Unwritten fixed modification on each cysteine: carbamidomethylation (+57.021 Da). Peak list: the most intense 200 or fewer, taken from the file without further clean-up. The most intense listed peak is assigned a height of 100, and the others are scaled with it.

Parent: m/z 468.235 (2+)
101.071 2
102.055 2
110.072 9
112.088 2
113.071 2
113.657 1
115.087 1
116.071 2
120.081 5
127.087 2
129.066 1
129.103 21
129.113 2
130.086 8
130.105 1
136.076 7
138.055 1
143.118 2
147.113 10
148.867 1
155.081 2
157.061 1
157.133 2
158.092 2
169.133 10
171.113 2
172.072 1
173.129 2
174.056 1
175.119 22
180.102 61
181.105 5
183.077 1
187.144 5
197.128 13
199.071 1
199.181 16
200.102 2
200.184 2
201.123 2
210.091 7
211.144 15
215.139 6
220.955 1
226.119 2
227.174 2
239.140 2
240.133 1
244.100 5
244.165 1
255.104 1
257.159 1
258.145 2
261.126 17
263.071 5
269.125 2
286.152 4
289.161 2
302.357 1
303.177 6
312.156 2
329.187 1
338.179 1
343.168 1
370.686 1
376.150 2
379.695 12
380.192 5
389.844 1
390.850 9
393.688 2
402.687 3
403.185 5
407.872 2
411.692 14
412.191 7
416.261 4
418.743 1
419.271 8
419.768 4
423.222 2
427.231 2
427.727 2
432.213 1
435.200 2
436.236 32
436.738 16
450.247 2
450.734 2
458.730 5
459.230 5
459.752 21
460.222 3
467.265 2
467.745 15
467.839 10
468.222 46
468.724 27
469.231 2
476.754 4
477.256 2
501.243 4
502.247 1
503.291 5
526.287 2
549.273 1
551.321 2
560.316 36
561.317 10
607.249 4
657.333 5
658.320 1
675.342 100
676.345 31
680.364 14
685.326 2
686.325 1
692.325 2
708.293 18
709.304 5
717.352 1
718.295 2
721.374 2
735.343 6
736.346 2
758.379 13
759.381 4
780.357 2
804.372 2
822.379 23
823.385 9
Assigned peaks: 175.12 y1+ +R, 303.18 y2+ +Q, 416.26 y3+ +L, 503.29 y4+ +S, 560.32 y5+ +G, 675.34 y6+ +D, 822.38 y7+ +M(ox), 411.69 y7++, 261.13 b2+ +LM(ox), 376.15 b3+ +D, 158.09 y1-NH3+, 286.15 y2-NH3+, 657.33 y6-H2O+, 658.32 y6-NH3+, 758.38 y7-CH4SO+, 804.37 y7-H2O+, 379.70 y7-CH4SO++, 402.69 y7-H2O++, 197.13 b2-CH4SO+, 312.16 b3-CH4SO+, 436.24 precursor-CH4SO++, 240.13 GSL-H2O internal, 258.15 GSL internal, 101.07 immonium Q, 112.09 immonium R-NH3, 129.11 immonium R, 412.19 y7++ isotope, 436.74 precursor-CH4SO++ isotope, 561.32 y5+ isotope, 676.35 y6+ isotope, 759.38 y7-CH4SO+ isotope, 823.39 y7+ isotope
Peptide: LM(ox)DGSLQR [confident, 99%]
PTMs: oxidation on M2; Chemical formula: C37H66N12O14S; Theoretical neutral mass: 934.4542 Da; Share of listed intensity explained: 44%; Neutral mass: 934.455 Da

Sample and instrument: The origin of the sample is Homo sapiens. Sample details: material: cultured breast cancer cells. Proteins were cut into peptides with trypsin. Precursor fragmentation: HCD.